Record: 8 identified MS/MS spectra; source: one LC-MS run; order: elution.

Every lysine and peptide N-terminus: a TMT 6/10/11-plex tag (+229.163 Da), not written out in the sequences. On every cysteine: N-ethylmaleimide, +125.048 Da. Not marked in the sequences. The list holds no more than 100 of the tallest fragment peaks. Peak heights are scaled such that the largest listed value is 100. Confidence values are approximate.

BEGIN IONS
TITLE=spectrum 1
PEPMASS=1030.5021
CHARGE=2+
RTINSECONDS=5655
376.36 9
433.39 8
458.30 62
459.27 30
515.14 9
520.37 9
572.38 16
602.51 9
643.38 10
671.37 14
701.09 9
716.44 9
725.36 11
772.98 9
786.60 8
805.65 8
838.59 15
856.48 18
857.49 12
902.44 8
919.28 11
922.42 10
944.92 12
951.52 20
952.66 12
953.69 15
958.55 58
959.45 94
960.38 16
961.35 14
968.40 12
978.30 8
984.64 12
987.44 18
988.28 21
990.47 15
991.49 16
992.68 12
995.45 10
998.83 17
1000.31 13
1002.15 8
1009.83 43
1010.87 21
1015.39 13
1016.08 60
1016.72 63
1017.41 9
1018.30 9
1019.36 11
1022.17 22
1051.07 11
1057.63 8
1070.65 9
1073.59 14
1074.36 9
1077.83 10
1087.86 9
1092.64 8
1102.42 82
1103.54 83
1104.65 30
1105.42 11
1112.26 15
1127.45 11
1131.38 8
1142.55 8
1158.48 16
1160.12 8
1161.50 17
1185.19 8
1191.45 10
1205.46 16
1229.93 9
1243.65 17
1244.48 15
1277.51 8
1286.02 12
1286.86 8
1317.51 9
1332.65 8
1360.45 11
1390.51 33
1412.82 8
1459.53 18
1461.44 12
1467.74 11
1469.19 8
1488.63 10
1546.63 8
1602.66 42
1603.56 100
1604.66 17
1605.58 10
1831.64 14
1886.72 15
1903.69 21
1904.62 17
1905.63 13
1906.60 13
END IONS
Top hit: GCGVGQMDWAQDLGLR, very high
Precursor mass error: +3.8 ppm | Order not shown by the fragments: G1-C2, W9-D12, L13-R16
Assignments:
mz,ion
458.30,y4
958.55,y8
1073.59,y9
1332.65,y11
1488.63,y13
515.14,b2
572.38,b3
671.37,b4
856.48,b6
987.44,b7
1102.42,b8
1602.66,b12
643.38,a4
959.45,a7
857.49,b6 isotope

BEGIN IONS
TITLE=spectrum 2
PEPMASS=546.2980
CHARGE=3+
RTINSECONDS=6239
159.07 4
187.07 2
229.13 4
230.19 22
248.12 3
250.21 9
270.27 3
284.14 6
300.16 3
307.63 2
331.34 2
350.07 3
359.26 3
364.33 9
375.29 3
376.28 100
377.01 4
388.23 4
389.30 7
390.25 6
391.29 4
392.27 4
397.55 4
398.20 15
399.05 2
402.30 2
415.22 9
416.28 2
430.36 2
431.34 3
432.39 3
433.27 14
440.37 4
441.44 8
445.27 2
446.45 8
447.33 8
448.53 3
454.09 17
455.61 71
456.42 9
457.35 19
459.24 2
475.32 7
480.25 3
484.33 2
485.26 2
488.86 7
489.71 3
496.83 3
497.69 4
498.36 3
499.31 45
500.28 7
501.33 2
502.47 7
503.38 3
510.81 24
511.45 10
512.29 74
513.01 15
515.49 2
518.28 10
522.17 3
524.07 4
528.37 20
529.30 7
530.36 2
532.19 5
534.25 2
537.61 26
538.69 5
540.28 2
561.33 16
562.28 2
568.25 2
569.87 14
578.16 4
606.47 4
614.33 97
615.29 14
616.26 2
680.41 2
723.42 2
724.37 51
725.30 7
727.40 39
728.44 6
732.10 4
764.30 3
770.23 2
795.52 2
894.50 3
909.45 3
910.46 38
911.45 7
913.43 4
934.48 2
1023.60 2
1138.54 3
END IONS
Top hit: SLMYWLDPNLR, very high
Precursor mass error: +4.6 ppm | Order not shown by the fragments: S1-L2, P8-R11
Assignments:
mz,ion
499.31,y4
250.21,y4++
614.33,y5
307.63,y5++
727.40,y6
364.33,y6++
913.43,y7
457.35,y7++
430.36,b2
561.33,b3
724.37,b4
910.46,b5
455.61,b5++
1023.60,b6
512.29,b6++
1138.54,b7
569.87,b7++
159.07,W immonium
500.28,y4 isotope
562.28,b3 isotope
615.29,y5 isotope
725.30,b4 isotope
728.44,y6 isotope
911.45,b5 isotope

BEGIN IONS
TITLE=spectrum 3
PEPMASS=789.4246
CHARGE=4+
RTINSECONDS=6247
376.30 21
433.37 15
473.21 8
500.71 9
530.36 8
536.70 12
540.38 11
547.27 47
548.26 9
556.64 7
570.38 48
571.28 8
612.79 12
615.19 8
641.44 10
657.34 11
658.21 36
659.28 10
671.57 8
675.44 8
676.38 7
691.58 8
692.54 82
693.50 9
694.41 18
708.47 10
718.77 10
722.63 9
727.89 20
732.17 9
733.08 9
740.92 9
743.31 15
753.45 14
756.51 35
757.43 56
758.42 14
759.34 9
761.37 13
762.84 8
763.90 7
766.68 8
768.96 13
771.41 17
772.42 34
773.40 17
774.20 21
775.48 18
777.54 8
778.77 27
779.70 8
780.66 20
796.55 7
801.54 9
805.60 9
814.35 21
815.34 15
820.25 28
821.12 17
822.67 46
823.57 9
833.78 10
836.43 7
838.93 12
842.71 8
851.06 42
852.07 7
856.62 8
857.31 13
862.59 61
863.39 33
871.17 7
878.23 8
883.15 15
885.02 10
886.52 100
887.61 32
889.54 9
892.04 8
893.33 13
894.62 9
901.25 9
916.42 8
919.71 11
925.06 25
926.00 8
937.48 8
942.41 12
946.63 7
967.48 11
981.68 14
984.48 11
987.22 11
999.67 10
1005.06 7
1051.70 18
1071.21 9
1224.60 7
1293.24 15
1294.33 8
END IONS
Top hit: VCSPIISGLYQGAGAPGAGGFGAQAPPK, high
Precursor mass error: +0.2 ppm | Order not shown by the fragments: V1-I6, S7-L9, Y10-A13, P16-Q24
Assignments:
mz,ion
376.30,y1
473.21,y2
570.38,y3
641.44,y4
692.54,y13++
727.89,y14++
756.51,y15++
967.48,b6
1224.60,b9
851.06,b14++
886.52,b15++
1293.24,b25++
836.43,b5-H2O
822.67,b13++ or y6-H2O
571.28,y3 isotope

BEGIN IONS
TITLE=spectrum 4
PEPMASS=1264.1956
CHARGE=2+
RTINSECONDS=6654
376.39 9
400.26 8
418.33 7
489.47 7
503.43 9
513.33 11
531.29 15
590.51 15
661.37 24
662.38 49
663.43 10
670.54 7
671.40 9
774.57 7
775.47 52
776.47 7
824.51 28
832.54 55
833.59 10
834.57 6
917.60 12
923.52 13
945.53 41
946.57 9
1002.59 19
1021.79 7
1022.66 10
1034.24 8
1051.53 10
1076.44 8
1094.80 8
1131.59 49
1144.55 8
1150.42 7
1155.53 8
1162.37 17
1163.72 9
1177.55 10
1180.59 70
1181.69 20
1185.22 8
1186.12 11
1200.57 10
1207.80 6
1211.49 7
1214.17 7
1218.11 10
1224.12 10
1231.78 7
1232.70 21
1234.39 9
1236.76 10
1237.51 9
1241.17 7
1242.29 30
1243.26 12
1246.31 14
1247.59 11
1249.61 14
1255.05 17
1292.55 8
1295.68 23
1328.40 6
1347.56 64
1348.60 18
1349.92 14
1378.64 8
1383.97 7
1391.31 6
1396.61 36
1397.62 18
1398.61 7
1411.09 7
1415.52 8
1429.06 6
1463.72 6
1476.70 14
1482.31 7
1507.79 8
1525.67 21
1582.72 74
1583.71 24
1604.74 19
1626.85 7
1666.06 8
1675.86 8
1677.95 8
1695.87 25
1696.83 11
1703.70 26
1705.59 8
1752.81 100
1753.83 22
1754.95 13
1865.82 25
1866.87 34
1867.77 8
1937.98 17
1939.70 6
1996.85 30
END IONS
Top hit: TSIMLGLGETDEQVYATLK, very high
Precursor mass error: +4.3 ppm | Order not shown by the fragments: T1-S2
Assignments:
mz,ion
376.39,y1
489.47,y2
590.51,y3
661.37,y4
824.51,y5
923.52,y6
1051.53,y7
1180.59,y8
1295.68,y9
1396.61,y10
1525.67,y11
1582.72,y12
1695.87,y13
1752.81,y14
1865.82,y15
1996.85,y16
418.33,b2
531.29,b3
662.38,b4
775.47,b5
832.54,b6
945.53,b7
1002.59,b8
1131.59,b9
1232.70,b10
1347.56,b11
1476.70,b12
1604.74,b13
1703.70,b14
1866.87,b15
1937.98,b16
1378.64,y10-H2O
1507.79,y11-H2O
1677.95,y13-H2O
400.26,b2-H2O
513.33,b3-H2O
503.43,a3
917.60,a7
1675.86,a14
1255.05,parent-H2O++
663.43,b4 isotope
776.47,b5 isotope
833.59,b6 isotope
946.57,b7 isotope
1181.69,y8 isotope
1348.60,b11 isotope
1397.62,y10 isotope
1583.71,y12 isotope
1696.83,y13 isotope
1753.83,y14 isotope
1867.77,b15 isotope

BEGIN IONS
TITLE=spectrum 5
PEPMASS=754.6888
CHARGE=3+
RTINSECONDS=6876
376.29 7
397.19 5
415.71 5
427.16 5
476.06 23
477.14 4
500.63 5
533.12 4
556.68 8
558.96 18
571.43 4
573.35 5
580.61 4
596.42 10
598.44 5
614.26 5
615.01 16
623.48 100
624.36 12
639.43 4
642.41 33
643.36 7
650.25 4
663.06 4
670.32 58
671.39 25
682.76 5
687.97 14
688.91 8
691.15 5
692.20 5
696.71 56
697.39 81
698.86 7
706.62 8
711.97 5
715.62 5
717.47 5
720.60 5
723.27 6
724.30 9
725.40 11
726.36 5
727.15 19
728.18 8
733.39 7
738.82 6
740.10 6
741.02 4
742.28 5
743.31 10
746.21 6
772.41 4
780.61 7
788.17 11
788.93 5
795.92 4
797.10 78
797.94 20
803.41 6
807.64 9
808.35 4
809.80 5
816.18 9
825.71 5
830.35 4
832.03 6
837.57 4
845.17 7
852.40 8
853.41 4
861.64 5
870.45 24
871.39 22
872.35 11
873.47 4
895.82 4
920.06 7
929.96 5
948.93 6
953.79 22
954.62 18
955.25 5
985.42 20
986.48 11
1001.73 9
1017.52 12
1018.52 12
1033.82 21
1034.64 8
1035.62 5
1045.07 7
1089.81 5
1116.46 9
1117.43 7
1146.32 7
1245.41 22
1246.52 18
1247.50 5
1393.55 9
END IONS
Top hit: SYEDFNMEFLSPCGLR, very high
Precursor mass error: +4.9 ppm | Order not shown by the fragments: S1-D4, F5-N6, L10-S11, C13-R16
Assignments:
mz,ion
573.35,y4
670.32,y5
870.45,y7
1017.52,y8
639.43,y10++
724.30,b4
985.42,b6
1116.46,b7
1245.41,b8
623.48,b8++
797.10,b11++
852.40,y7-H2O
687.97,b9-H2O++ or y11-NH3++
696.71,b9++ or y11++
671.39,y5 isotope
986.48,b6 isotope
1117.43,b7 isotope
1246.52,b8 isotope

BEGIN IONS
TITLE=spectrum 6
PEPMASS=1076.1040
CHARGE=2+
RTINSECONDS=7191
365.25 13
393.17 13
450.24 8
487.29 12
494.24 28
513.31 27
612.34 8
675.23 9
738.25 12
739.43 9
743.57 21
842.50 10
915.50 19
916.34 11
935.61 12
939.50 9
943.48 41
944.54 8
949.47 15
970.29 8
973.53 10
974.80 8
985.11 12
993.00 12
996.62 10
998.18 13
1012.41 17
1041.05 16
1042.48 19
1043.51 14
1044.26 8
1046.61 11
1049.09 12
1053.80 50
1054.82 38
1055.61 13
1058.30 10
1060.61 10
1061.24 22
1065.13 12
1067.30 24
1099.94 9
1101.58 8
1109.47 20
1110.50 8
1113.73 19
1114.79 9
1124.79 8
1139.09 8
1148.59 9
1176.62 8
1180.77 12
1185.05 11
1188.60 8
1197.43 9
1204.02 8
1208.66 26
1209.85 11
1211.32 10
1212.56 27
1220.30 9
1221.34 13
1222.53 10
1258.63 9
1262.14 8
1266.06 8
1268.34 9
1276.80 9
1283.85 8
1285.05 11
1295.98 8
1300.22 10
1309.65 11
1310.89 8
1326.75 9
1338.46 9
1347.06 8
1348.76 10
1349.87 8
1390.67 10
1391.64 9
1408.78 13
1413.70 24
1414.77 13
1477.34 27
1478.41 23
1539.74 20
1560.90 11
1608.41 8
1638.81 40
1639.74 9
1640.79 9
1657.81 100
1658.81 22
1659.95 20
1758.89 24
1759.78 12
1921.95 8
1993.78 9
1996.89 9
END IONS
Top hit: YTPFSNGLVTVMVPQLR, very high
Precursor mass error: +8.1 ppm | Order not shown by the fragments: G7-L8, P14-R17
Assignments:
mz,ion
513.31,y4
612.34,y5
842.50,y7
943.48,y8
1042.48,y9
1212.56,y11
1326.75,y12
1413.70,y13
1560.90,y14
1657.81,y15
1758.89,y16
393.17,b1
494.24,b2
738.25,b4
939.50,b6
1109.47,b8
1208.66,b9
1309.65,b10
1408.78,b11
1539.74,b12
1638.81,b13
1390.67,b11-H2O
365.25,a1
1067.30,parent-H2O++
944.54,y8 isotope
1043.51,y9 isotope
1110.50,b8 isotope
1209.85,b9 isotope
1414.77,y13 isotope
1639.74,b13 isotope
1658.81,y15 isotope
1759.78,y16 isotope

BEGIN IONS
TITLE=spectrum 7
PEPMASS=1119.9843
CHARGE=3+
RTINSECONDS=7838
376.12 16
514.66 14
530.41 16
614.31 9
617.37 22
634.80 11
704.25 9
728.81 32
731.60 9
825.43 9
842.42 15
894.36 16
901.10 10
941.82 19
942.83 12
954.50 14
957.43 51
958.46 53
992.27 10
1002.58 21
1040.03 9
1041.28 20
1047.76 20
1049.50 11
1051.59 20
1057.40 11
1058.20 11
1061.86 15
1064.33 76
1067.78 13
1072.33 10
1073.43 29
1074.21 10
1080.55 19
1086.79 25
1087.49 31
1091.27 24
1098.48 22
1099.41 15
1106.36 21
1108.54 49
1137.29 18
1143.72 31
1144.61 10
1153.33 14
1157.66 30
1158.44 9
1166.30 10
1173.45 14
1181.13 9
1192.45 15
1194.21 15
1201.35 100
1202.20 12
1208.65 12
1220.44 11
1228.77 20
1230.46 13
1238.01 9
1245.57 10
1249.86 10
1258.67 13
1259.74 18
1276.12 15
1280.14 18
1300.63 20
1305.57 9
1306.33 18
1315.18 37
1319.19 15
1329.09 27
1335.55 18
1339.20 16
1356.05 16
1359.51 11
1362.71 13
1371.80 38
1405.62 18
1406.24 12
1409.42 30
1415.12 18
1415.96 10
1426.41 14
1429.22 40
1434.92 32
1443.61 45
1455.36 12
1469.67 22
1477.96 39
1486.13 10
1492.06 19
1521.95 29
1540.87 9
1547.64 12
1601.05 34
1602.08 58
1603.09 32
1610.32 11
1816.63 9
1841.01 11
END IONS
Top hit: SSPNSSLGSVVNSLSGLKLDNILSGPK, very high
Precursor mass error: +5.6 ppm | Order not shown by the fragments: S1-S2, N4-S5, S6-L7, G8-K18
Assignments:
mz,ion
530.41,y3
617.37,y4
1228.77,y20++
1329.09,y22++
1429.22,y24++
1477.96,y25++
1087.49,b18++
1143.72,b19++
1201.35,b20++
1258.67,b21++
1315.18,b22++
1415.12,b24++
1443.61,b25++
1492.06,b26++
376.12,y1 or a2
957.43,y7 or y14++

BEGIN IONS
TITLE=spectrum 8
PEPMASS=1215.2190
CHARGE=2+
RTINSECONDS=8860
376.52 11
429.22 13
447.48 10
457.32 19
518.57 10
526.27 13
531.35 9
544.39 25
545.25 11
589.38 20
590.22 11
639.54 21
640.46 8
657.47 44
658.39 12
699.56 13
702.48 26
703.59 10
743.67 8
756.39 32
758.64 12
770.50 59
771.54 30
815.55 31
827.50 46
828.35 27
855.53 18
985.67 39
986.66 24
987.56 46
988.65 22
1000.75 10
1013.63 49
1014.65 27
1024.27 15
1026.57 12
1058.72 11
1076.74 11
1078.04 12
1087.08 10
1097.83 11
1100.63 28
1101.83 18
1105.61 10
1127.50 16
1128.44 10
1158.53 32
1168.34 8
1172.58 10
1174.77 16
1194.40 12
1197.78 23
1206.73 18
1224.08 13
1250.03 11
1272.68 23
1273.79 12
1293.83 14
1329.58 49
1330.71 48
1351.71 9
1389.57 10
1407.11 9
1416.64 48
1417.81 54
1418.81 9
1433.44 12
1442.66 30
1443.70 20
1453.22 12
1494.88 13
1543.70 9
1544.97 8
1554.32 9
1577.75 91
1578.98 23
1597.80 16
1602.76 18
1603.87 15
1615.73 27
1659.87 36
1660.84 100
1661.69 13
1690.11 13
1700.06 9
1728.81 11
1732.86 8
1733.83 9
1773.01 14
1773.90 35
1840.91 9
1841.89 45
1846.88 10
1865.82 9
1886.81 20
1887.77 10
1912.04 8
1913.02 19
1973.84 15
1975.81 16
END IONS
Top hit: QVSLLGWSDGGITALIAAAK, very high
Precursor mass error: +5.7 ppm | Order not shown by the fragments: Q1-V2, S8-G10, G11-I12, A19-K20
Assignments:
mz,ion
447.48,y2
589.38,y4
702.48,y5
815.55,y6
987.56,y8
1416.64,y13
1602.76,y14
1659.87,y15
1773.01,y16
457.32,b2
544.39,b3
657.47,b4
770.50,b5
827.50,b6
1013.63,b7
1272.68,b10
1442.66,b12
1543.70,b13
1840.91,b16
1912.04,b17
526.27,b3-H2O
1597.80,b14-NH3
429.22,a2 or y2-H2O
1100.63,b8 or y9
1197.78,y11-NH3 or b9-H2O
1329.58,y12 or b11
545.25,b3 isotope
658.39,b4 isotope
703.59,y5 isotope
771.54,b5 isotope
828.35,b6 isotope
988.65,y8 isotope
1014.65,b7 isotope
1273.79,b10 isotope
1443.70,b12 isotope
1603.87,y14 isotope

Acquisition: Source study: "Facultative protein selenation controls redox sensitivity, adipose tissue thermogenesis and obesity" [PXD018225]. Origin (species): Mus musculus. The proteins had been digested by trypsin. Measured on LTQ Orbitrap Velos (CID). Fragments were measured at unit resolution, so match them within 0.5 m/z.